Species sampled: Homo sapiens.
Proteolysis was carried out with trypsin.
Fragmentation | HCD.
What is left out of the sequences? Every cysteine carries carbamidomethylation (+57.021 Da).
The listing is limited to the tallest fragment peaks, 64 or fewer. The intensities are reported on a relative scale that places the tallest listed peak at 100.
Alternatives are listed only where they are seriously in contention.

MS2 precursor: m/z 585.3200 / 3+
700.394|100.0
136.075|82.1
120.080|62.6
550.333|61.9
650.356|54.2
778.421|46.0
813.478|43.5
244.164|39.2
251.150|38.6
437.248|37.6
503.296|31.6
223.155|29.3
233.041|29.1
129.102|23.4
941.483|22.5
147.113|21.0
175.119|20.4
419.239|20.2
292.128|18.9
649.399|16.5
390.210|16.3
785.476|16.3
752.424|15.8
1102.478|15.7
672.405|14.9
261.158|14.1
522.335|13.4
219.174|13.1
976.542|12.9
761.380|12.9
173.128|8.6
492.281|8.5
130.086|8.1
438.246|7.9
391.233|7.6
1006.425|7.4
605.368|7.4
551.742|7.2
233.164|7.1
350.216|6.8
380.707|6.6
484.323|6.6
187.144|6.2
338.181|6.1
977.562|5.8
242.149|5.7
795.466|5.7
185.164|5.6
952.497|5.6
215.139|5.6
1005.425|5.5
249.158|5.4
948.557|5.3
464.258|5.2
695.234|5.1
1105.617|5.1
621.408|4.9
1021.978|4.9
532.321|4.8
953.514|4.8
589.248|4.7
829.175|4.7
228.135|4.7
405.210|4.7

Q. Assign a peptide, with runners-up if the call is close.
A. RLTLSEIYQFLQSR
Conf.: 90%

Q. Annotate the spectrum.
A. 120.080 F immonium, 136.075 Y immonium, 175.119 y1, 187.144 int(LT-CO), 215.139 int(LT), 233.164 int(FL-CO), 242.149 int(LQ), 261.158 int(FL), 292.128 int(YQ), 380.707 y6-H2O++, 390.210 y3, 405.210 int(IYQ), 484.323 b4, 503.296 y4, 650.356 y5, 672.405 a6, 700.394 b6, 761.380 y6-NH3, 778.421 y6, 795.466 b7-H2O, 813.478 b7, 941.483 y7, 976.542 b8

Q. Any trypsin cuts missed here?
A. After R1; 1 in total.